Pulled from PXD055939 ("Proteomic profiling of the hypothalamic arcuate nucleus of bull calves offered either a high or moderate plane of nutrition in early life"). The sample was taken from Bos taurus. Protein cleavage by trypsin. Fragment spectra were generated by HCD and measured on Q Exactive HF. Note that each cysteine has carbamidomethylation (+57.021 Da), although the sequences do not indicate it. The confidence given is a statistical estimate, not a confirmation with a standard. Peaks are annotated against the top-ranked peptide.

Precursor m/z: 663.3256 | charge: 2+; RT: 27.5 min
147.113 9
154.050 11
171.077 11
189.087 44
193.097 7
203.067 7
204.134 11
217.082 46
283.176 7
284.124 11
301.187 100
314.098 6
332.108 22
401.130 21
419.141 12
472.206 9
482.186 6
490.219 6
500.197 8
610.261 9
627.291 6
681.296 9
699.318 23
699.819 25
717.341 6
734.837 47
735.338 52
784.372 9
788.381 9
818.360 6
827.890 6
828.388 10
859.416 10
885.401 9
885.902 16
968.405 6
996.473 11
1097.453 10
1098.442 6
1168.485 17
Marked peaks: 147.113 [y1], 735.338 [y6-CH4SO]
What it could be:
* AIAVTAQEM[Oxidation]M[Oxidation]TK 60%
Probably co-isolated: SEDSVAGSGAEHAASEAEPGK [z=3] - 204.134 [y2], 217.082 [b2], 301.187 [y3], 332.108 [b3], 419.141 [b4], 717.341 [y7], 788.381 [y8], 859.416 [y9], 996.473 [y10]